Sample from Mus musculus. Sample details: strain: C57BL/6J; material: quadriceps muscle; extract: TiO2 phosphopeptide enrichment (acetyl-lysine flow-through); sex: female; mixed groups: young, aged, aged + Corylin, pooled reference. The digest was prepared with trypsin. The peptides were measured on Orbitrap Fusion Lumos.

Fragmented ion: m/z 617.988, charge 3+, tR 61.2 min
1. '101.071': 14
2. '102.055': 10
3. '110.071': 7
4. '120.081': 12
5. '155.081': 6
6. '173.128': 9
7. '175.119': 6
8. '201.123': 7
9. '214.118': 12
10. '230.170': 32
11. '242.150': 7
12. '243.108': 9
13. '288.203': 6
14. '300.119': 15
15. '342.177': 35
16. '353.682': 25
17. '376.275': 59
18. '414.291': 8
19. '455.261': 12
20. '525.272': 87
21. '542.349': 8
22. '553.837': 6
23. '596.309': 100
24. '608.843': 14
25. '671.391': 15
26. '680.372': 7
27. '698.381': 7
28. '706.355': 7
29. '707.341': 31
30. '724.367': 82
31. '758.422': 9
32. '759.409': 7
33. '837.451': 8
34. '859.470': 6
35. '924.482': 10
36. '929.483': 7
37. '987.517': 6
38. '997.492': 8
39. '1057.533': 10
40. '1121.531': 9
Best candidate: VNQIGSVTESLQAC[+45.9877]K[+229.1629] - tentative, 50%; else VNQIGSVTESIQAC[+45.9877]K[+229.1629] - tentative, 50%
The I/L forms fit the peaks equally well.
Measured neutral mass: 1850.942 Da
Fragment annotation (best match):
1. '101.071': 14 (immonium Q)
2. '102.055': 10 (immonium E)
3. '110.071': 7 (unassigned)
4. '120.081': 12 (unassigned)
5. '155.081': 6 (unassigned)
6. '173.128': 9 (int. VT-CO)
7. '175.119': 6 (unassigned)
8. '201.123': 7 (int. VT)
9. '214.118': 12 (b2)
10. '230.170': 32 (whole tag)
11. '242.150': 7 (int. QI)
12. '243.108': 9 (int. NQ)
13. '288.203': 6 (unassigned)
14. '300.119': 15 (unassigned)
15. '342.177': 35 (b3)
16. '353.682': 25 (unassigned)
17. '376.275': 59 (y1)
18. '414.291': 8 (unassigned)
19. '455.261': 12 (b4)
20. '525.272': 87 (y2)
21. '542.349': 8 (unassigned)
22. '553.837': 6 (unassigned)
23. '596.309': 100 (y3)
24. '608.843': 14 (unassigned)
25. '671.391': 15 (unassigned)
26. '680.372': 7 (b7-H2O)
27. '698.381': 7 (b7)
28. '706.355': 7 (y4-H2O)
29. '707.341': 31 (y4-NH3)
30. '724.367': 82 (y4)
31. '758.422': 9 (unassigned)
32. '759.409': 7 (unassigned)
33. '837.451': 8 (y5)
34. '859.470': 6 (unassigned)
35. '924.482': 10 (y6)
36. '929.483': 7 (unassigned)
37. '987.517': 6 (unassigned)
38. '997.492': 8 (b10-H2O)
39. '1057.533': 10 (unassigned)
40. '1121.531': 9 (unassigned)